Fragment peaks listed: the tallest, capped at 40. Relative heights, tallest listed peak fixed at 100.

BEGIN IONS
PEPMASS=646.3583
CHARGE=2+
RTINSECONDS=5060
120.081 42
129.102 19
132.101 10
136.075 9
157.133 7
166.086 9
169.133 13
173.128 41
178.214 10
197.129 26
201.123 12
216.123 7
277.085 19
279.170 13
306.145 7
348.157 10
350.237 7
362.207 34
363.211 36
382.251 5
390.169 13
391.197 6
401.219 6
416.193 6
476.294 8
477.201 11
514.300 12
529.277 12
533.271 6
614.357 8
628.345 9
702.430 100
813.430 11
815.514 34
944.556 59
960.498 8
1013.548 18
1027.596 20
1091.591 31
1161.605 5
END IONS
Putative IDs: {"SLM(+15.99)ELPRGLFL": 0.99}
Elemental formula: C59H98N14O16S | Protein match: Leucine-rich repeat-containing protein 55 (LRRC55, Q6ZSA7) | Organism: Homo sapiens | Neutral mass: 1290.702 Da
Peak labels:
132.10,y1+
279.17,y2+
702.43,y6+
815.51,y7+
944.56,y8+
1091.59,y9+
201.12,b2+
348.16,b3+
477.20,b4+
1013.55,b9+
1027.60,y9-CH4SO+
173.13,a2+
614.36,prec-CH4SO++
277.09,int(M(+15.99)E)
390.17,int(LM(+15.99)E)
120.08,Imm-F

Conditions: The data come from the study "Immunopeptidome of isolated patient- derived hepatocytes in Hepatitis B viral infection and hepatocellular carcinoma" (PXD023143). The sample was obtained from Homo sapiens. Recorded for this sample: extract: HLA-I bound peptides (immunoprecipitation). Undigested sample; no protease applied. Acquisition: HCD on Orbitrap Fusion Lumos.